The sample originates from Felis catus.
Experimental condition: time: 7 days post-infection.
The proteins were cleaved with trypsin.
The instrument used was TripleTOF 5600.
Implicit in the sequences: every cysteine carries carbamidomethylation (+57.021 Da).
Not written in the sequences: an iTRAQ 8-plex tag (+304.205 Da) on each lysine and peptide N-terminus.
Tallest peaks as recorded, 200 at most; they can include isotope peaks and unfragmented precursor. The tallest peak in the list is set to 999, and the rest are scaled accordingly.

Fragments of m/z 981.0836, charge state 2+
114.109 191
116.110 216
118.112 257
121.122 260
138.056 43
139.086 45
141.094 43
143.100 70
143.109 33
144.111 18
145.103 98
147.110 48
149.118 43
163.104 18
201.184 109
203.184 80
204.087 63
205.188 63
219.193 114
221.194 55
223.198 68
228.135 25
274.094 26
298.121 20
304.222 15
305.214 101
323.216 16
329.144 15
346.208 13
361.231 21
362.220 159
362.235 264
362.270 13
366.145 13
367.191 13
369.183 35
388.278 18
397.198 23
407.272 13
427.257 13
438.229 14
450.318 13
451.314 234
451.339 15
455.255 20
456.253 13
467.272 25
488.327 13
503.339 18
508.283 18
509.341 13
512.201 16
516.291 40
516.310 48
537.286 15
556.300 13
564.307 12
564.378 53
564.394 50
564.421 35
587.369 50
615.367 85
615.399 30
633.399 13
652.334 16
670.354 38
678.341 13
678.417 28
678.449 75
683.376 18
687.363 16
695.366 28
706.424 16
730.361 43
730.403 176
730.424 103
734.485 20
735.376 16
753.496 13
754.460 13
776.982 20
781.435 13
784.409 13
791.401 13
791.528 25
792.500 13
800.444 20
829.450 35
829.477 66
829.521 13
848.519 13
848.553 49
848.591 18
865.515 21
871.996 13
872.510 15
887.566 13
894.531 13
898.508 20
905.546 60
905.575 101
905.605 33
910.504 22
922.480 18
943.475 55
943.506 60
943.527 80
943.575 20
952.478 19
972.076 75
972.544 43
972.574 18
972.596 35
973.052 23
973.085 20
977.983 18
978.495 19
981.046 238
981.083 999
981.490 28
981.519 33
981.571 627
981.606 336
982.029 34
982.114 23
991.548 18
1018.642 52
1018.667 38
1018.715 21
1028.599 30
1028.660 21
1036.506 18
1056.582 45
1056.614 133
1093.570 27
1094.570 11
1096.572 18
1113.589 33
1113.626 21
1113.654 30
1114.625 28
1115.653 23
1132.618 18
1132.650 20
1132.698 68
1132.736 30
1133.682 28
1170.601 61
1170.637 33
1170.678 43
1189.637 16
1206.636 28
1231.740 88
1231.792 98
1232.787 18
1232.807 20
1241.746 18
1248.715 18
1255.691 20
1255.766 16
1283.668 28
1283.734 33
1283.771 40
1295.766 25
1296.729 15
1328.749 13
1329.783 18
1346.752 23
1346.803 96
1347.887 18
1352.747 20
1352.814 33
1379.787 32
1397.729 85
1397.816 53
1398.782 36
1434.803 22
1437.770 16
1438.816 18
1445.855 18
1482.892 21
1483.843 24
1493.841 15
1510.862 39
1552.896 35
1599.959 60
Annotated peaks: reporter ion (114.109) | reporter ion (116.110) | reporter ion (118.112) | reporter ion (121.122) | internal-LGG (228.135) | whole tag (305.214) | internal-DVN (329.144) | b1 (362.235) | y1 (451.314) | b3 (516.310) | y2 (564.394) | b4 (615.367) | y3 (678.449) | b5 (730.403) | y4 (791.528) | b6 (829.477) | y5 (848.553) | y6 (905.575) | b7 (943.506) | prec-H2O(2+) (972.076) | prec-H2O(2+) isotope (972.574) | prec(2+) (981.083) | y7 (1018.667) | b8 (1056.614) | b9 (1113.626) | b9 isotope (1114.625) | y8-NH3 (1115.653) | y8 (1132.698) | b10 (1170.637) | y9 (1231.792) | y9 isotope (1232.787) | b11 (1283.734) | y10-NH3 (1329.783) | y10 (1346.803) | b12-H2O (1379.787) | y11 (1445.855) | b13-NH3 (1493.841) | b13 (1510.862) | y13 (1599.959)
What it could be:
1. GPGVDVNLGGLNLK - high
PTMs: only the fixed ones
Error: -2.1 ppm
Explained intensity: 43%
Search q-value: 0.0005
Taxon: Felis catus
Residues the ladder does not order: P2-G3